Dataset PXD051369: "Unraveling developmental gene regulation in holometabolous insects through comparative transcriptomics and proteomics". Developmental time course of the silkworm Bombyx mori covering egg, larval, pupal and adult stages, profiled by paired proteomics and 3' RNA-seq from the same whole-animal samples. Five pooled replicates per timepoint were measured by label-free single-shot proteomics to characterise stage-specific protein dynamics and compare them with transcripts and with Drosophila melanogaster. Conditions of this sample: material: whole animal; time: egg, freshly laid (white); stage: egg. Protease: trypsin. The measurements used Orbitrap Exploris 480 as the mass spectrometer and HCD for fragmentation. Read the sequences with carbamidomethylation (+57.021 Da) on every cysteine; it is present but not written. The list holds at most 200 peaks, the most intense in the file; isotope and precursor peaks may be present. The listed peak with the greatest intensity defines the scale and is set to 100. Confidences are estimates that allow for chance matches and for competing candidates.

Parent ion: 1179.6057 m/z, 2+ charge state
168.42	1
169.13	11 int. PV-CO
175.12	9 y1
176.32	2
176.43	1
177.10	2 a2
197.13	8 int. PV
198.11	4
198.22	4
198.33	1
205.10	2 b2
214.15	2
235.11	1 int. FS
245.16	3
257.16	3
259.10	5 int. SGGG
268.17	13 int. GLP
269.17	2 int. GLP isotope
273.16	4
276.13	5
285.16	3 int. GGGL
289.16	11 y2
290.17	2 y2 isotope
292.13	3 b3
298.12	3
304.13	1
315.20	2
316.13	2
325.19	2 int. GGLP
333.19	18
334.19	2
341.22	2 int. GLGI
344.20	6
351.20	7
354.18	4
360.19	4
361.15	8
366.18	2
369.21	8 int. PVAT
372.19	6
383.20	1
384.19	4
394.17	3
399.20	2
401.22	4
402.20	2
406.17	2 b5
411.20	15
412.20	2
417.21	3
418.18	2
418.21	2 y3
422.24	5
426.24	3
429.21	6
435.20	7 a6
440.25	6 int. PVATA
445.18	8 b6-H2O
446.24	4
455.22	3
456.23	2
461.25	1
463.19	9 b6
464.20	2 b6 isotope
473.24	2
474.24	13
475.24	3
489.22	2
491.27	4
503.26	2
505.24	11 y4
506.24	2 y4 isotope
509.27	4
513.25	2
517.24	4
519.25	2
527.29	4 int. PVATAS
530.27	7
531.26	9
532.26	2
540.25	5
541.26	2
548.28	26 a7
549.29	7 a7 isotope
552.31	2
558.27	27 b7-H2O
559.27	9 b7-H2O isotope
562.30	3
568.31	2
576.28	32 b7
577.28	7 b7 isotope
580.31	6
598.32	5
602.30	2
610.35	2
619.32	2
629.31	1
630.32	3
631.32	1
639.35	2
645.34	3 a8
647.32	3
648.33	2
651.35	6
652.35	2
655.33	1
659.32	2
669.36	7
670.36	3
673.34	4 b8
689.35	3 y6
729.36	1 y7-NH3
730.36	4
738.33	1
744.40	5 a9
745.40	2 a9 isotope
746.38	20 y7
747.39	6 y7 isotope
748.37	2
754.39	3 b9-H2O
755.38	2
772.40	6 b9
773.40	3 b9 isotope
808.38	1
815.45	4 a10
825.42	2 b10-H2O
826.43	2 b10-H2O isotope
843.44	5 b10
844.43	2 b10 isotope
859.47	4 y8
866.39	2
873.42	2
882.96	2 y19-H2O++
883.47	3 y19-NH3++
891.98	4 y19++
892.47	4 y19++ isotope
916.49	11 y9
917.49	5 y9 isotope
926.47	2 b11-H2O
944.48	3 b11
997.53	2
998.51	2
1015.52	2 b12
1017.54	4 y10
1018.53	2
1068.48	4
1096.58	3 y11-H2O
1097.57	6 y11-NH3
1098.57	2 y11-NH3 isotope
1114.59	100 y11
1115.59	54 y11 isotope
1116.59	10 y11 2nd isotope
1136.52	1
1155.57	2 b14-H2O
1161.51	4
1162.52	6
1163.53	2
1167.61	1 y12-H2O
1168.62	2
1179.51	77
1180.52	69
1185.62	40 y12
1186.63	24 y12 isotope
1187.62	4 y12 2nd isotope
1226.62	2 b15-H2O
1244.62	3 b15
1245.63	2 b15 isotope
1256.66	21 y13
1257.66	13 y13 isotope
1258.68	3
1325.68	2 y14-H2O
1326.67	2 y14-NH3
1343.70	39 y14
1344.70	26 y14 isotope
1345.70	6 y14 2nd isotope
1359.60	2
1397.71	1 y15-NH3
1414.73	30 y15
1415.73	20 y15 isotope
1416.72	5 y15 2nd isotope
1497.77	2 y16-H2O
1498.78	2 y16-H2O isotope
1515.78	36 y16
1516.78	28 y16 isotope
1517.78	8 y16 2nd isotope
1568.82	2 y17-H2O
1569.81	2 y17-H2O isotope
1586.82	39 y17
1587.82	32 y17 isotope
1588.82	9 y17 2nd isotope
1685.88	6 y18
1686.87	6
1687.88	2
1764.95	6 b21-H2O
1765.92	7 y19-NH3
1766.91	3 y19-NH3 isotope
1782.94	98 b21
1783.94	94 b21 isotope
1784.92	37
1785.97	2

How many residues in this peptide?
26 residues.

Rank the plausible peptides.
GFSGGGLPVATASAAPTGLGIASENR (high)

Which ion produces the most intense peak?
That's y11 at m/z 1114.59, in other words the last 11 residues (PTGLGIASENR), charge 1+.

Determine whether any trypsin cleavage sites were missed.
No missed sites.